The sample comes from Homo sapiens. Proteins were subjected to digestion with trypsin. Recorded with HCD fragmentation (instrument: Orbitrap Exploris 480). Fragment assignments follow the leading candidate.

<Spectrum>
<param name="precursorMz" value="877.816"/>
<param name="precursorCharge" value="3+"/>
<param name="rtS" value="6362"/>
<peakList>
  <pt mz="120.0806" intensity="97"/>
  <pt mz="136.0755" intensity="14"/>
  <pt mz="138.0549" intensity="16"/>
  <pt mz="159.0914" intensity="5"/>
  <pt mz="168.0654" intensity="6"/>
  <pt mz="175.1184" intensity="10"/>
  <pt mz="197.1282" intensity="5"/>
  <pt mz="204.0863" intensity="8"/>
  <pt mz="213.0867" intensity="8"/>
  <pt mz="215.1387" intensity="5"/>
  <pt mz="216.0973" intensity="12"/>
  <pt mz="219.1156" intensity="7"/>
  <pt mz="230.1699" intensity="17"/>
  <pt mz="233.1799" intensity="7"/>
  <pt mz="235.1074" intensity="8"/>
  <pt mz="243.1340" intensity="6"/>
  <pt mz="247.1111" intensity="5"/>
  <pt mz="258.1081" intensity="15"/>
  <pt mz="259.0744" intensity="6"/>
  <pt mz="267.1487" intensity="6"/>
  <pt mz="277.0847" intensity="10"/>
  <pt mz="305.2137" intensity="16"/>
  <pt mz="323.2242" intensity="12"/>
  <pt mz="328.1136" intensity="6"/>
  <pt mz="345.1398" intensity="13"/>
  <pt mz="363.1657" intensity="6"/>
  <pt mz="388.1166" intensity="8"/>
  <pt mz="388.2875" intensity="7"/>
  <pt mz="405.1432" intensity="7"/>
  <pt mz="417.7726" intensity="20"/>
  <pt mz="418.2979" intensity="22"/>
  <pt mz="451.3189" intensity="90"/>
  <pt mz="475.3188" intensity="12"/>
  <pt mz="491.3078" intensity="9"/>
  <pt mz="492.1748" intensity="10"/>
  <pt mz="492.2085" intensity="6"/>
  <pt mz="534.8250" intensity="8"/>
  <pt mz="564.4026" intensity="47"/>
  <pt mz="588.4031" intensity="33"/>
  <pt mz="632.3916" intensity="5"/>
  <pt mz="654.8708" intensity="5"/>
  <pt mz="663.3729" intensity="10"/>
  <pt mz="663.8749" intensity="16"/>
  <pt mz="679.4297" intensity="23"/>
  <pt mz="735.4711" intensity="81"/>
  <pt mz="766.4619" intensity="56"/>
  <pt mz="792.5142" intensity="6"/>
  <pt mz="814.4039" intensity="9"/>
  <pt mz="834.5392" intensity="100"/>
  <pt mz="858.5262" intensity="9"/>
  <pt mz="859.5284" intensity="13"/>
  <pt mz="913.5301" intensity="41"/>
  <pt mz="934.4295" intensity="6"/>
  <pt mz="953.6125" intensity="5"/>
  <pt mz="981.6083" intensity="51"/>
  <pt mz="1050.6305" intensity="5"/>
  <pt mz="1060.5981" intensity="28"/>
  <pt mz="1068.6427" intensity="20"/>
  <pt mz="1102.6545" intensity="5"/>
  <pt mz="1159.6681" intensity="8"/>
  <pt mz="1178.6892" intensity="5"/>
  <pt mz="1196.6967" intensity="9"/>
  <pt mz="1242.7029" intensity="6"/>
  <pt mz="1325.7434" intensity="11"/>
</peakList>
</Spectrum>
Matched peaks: 451.3189 [y1]; 564.4026 [y2]; 679.4297 [y3]; 766.4619 [y4]; 913.5301 [y5]; 1060.5981 [y6]; 1159.6681 [y7]; 418.2979 [b1]; 475.3188 [b2]; 588.4031 [b3]; 735.4711 [b4]; 834.5392 [b5]; 981.6083 [b6]; 1068.6427 [b7]; 1196.6967 [b8]; 1325.7434 [b9]; 1242.7029 [y8-CH4SO]; 1050.6305 [b7-H2O]; 1178.6892 [b8-H2O]; 953.6125 [a6]; 216.0973 [int SQ]; 219.1156 [int M(+15.99)V-CO]; 235.1074 [int FS]; 247.1111 [int M(+15.99)V]; 258.1081 [int QE]; 259.0744 [int EM(+15.99)-H2O]; 277.0847 [int EM(+15.99)]; 345.1398 [int SQE]; 363.1657 [int FSQ]; 405.1432 [int QEM(+15.99)]; 492.1748 [int SQEM(+15.99)]; 492.2085 [int FSQE]; 120.0806 [immonium F]; 305.2137 [intact tag]
Rank 1: (+304.21)-LGLFVFSQEM(+15.99)VFFSDLK(+304.21)
Est. probability: 99%
Molecular formula: C113[13C]14H193N21[15N]4O32S | Monoisotopic mass: 2630.4315 Da | Matched intensity: 76% | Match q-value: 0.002 | From protein: Thrombospondin-1 (THBS1, P07996) | Location: 1148-1164 | Species: Homo sapiens | Precursor neutral mass: 2630.426 Da